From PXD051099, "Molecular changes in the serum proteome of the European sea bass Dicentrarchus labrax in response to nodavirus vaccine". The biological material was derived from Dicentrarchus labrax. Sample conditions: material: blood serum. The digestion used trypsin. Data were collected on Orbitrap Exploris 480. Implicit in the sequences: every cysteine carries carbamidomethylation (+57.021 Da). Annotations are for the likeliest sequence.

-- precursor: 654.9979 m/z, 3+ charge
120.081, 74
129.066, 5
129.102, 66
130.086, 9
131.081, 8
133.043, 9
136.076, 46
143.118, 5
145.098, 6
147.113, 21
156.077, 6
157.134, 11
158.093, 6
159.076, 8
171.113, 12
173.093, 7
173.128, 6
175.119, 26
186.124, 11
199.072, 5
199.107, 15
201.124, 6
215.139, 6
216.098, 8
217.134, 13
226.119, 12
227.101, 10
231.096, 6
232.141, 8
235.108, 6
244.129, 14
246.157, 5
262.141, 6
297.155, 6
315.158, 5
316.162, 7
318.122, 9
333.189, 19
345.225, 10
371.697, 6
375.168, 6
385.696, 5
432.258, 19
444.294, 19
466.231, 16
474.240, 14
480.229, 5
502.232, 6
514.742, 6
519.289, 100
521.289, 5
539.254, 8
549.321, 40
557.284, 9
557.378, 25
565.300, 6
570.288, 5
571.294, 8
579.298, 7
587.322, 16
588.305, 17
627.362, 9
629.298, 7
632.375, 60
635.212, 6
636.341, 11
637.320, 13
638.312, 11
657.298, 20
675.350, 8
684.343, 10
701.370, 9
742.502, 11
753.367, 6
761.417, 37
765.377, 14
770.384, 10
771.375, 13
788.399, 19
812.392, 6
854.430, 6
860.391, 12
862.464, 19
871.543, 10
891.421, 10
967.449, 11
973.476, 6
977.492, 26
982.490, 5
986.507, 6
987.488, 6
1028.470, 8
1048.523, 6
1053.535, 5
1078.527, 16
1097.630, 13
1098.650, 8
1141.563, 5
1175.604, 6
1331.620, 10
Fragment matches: 175.12 (y1), 232.14 (y2), 333.19 (y3), 432.26 (y4), 519.29 (y5), 632.38 (y6), 761.42 (y7), 862.46 (y8), 977.49 (y9), 1175.60 (y11), 588.31 (y11^2), 244.13 (b2), 375.17 (b3), 474.24 (b4), 587.32 (b5), 701.37 (b6), 788.40 (b7), 986.51 (b9), 1331.62 (b12), 158.09 (y1-NH3), 316.16 (y3-NH3), 579.30 (y11-H2O^2), 226.12 (b2-H2O), 227.10 (b2-NH3), 684.34 (b6-NH3), 770.38 (b7-H2O), 771.38 (b7-NH3), 385.70 (b7-H2O^2), 131.08 (int. TG-CO), 159.08 (int. TG), 171.11 (int. PT-CO), 173.13 (int. IS-CO), 199.11 (int. PT), 201.12 (int. IS), 231.10 (int. TE)
Candidate peptides:
* KDMVLNSPTN[+0.9840]TEISVTGR: 0.99
PTMs: deamidation on N10
Precursor error: -0.5 ppm
Matched intensity: 43%
Backbone bonds with an ion: 15 of 17
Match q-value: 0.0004
Protein: Complement C3 (LOC127354389, A0A8C4HN87)
Taxon: Dicentrarchus labrax
Order not fixed by the main ion series: K1-D2, P8-T9